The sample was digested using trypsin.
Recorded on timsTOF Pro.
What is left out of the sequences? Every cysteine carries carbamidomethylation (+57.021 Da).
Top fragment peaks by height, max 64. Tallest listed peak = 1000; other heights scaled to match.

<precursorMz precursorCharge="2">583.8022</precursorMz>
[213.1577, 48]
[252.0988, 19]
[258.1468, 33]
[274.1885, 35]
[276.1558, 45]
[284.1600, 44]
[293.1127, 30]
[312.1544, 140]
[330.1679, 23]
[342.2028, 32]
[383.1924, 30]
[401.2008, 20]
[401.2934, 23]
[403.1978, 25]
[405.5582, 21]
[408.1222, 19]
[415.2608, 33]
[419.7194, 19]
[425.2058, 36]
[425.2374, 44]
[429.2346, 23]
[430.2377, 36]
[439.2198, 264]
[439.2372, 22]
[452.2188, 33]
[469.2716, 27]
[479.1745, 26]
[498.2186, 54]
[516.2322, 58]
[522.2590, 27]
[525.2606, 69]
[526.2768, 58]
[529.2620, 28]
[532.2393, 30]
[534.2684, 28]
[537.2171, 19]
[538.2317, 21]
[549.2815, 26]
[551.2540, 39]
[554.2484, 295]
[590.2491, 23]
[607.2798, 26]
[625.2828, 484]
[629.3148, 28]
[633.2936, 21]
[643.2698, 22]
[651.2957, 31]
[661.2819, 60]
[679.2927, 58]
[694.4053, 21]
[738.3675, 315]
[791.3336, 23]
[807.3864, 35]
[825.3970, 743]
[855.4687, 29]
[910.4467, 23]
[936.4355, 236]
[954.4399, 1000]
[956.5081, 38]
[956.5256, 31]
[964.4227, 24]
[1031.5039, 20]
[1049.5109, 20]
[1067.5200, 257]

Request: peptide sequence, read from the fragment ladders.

The neutral mass is 1165.590 Da for the 2+ precursor at m/z 583.8022.

Here is the y series, read from the C-terminus and starting from water plus a proton (19.018):
y2 276.1558: +257.1380 = perhaps E + K, or R + T (order unknown)
y3 439.2198: +163.0640 = Y
y4 554.2484: +115.0286 = D
y5 625.2828: +71.0344 = A
y6 738.3675: +113.0847 = L/I
y7 825.3970: +87.0295 = S
y8 954.4399: +129.0429 = E
y9 1067.5200: +113.0801 = L/I
The gap from the last y ion to the whole peptide (MH+) is 99.08, which corresponds to V

Reading the b ions from the N-terminus, with a proton (1.007) as the start:
b2 213.1577: +212.1504 = perhaps L/I + V (order unknown)
b3 342.2028: +129.0451 = E
b4 429.2346: +87.0318 = S

Partial sequence: VLESLADY[257.1380]. Leu and Ile weigh the same, so both are written L.

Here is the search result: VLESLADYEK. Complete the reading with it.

EK weighs 257.138, for the gap of 257.1380.
Peptide mass: 1165.587 Da (calculated).

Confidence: high, 99%
Labelled peaks:
213.1577: b2
258.1468: y2-H2O
276.1558: y2
293.1127: YE internal
312.1544: LES-H2O internal
330.1679: LES internal
342.2028: b3
401.2008: ESLA internal
429.2346: b4
439.2198: y3
479.1745: ADYE internal
525.2606: y9-H2O^2
534.2684: y9^2
537.2171: y4-NH3
554.2484: y4
607.2798: y5-H2O
625.2828: y5
738.3675: y6
807.3864: y7-H2O
825.3970: y7
936.4355: y8-H2O
954.4399: y8
1049.5109: y9-H2O
1067.5200: y9